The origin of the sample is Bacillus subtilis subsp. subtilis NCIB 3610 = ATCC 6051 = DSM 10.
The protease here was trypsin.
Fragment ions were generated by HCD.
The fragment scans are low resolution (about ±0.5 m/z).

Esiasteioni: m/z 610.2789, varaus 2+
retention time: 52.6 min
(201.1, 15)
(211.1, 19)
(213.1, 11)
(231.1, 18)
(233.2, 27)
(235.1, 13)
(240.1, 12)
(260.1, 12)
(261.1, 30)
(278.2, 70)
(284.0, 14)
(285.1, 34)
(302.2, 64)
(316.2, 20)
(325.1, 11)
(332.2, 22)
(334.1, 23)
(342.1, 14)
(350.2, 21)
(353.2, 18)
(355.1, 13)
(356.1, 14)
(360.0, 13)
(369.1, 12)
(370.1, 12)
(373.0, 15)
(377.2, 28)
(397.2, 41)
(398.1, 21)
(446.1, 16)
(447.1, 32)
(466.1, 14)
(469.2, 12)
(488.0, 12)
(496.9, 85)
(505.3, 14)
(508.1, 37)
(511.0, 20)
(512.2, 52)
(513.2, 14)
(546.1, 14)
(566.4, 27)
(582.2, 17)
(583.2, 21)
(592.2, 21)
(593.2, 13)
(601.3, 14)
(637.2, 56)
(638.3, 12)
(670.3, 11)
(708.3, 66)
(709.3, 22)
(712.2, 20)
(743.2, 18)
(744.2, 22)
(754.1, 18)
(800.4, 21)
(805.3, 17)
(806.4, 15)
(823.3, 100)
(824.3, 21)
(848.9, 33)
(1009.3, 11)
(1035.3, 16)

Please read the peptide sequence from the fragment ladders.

With m/z 610.2789 and charge 2+, the precursor has a neutral mass of 1218.543 Da.

y fragments, read from the C-terminus, starting with one water and one proton (19.018):
y2 278.2: +259.2 = a gap (could be C(+57.02) + V, or K/Q + M, in either order)
y3 377.2: +99.0 = V
y4 508.1: +130.9 = M
y5 637.2: +129.1 = E
y6 708.3: +71.1 = A
y7 823.3: +115.0 = D
y8 1009.3: +186.0 = W
MH+ minus the last y ion: 210.3 = a gap (could be L/I + P, in either order)

b ions, from the N-terminus, starting at a proton (1.007):
b2 211.1: +210.1 = a gap (could be L/I + P, in either order)
b3 397.2: +186.1 = W
b4 512.2: +115.0 = D
b5 583.2: +71.0 = A
b6 712.2: +129.0 = E

Sequence with mass gaps: {210.1}WDAEMV{259.2}.

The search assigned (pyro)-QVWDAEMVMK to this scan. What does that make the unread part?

210.1 = (pyro)-QV (calculated 210.100)
259.2 = MK (calculated 259.135)
Total: 1218.541 Da calculated, 1218.543 Da from the precursor.

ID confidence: 0.99
Annotation: y7 (823.3); y2 (278.2); y6 (708.3); y5 (637.2); b4 (512.2); b3 (397.2); y4 (508.1); y3 (377.2); y6 isotope (709.3); y7 isotope (824.3); b5 (583.2); b6 (712.2); b2 (211.1); y7-H2O (805.3); prec-H2O²⁺ (601.3); b4 isotope (513.2); y8²⁺ (505.3); y2-H2O (260.1); a3 (369.1); y5 isotope (638.3); y8 (1009.3)